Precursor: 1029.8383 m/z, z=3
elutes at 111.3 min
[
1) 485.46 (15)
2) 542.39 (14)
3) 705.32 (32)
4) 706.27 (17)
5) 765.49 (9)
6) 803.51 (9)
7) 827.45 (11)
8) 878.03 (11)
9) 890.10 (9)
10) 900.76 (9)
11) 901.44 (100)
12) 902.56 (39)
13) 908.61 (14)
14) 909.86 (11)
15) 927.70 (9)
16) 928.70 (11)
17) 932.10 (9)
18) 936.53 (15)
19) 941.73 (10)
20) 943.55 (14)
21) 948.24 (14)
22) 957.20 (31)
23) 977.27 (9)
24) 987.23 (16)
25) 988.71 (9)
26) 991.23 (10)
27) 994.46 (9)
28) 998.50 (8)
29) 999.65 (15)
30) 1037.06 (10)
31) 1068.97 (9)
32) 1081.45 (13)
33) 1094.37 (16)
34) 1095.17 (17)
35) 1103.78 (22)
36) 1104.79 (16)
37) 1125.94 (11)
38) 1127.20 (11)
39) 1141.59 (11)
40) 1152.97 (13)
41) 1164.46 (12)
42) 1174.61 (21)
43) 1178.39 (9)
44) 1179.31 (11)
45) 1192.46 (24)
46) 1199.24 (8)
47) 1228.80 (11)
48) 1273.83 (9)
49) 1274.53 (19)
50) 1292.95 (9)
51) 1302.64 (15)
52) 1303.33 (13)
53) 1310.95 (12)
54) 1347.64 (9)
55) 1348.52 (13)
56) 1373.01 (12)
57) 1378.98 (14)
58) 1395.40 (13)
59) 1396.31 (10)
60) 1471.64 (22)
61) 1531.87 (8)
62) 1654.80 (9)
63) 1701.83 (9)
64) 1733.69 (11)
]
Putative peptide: DQPLPK(carb)WSDADVEEFIASDPVYGPQLK
Reliability: unlikely
Measured neutral mass: 3086.493 Da
Fragment annotation:
m/z 485.46: y(4)
m/z 542.39: y(5)
m/z 705.32: y(6)
m/z 706.27: y(6) iso1
m/z 827.45: b(14)++
m/z 901.44: y(8)
m/z 902.56: y(8) iso1
m/z 908.61: b(7)
m/z 957.20: b(16)++
m/z 998.50: y(9)-H2O
m/z 1094.37: b(19)++
m/z 1103.78: y(10)
m/z 1104.79: y(10) iso1
m/z 1164.46: b(10)-NH3
m/z 1174.61: y(11)
m/z 1192.46: b(21)++
m/z 1273.83: b(22)++
m/z 1471.64: b(26)++

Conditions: The study's record names Triticum aestivum and [Pennisetum] glaucum subsp. monodii. Experimental condition: extract: total protein, SDS-PAGE pre-fractionated, in-gel tryptic digest. Peptides were produced with trypsin as the protease. Acquisition details: instrument LTQ Orbitrap Elite, fragmentation CID. Fragment masses are of low resolution, good to about 0.5 m/z.